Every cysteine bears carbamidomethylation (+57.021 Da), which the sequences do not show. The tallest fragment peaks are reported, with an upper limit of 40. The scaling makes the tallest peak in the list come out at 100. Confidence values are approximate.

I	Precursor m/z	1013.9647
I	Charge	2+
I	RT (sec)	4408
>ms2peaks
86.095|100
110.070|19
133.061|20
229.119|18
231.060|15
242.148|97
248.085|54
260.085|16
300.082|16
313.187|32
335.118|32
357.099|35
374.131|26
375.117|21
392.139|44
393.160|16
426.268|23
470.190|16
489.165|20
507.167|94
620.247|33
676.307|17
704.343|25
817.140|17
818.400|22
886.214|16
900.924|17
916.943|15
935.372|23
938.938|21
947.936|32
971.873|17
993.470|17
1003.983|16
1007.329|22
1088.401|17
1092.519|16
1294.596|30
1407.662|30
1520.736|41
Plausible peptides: {"IQALADEHDVSDLLDGSDN": "99%"}
PTMs: none | Formula: C83H131N23O36 | Theoretical neutral mass: 2025.9127 Da | Intensity explained: 80% | Protein: Uncharacterized protein (HFX_2910, I3R8M0) | Residues: 118-136
Annotated peaks:
86.095: immonium L/I
110.070: immonium H
133.061: y1+
229.119: DL internal
231.060: y2-NH3+
242.148: b2+
248.085: y2+
260.085: DGS internal
313.187: b3+
335.118: y3+
374.131: y4-H2O+
375.117: y4-NH3+
392.139: y4+
426.268: b4+
489.165: y5-H2O+
507.167: y5+
620.247: y6+
704.343: b13++
818.400: b15++
935.372: y9+
938.938: b18-H2O++
947.936: b18++
993.470: b9+
1092.519: b10+
1294.596: b12+
1407.662: b13+
1520.736: b14+

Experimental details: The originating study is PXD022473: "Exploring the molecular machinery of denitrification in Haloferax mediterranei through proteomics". The origin of the sample is Haloferax mediterranei ATCC 33500. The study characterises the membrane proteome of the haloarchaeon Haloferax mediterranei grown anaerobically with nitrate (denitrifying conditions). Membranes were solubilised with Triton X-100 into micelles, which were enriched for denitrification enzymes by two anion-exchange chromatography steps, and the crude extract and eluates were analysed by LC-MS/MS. The digesting enzyme was trypsin. The technique used to fragment the peptides was CID.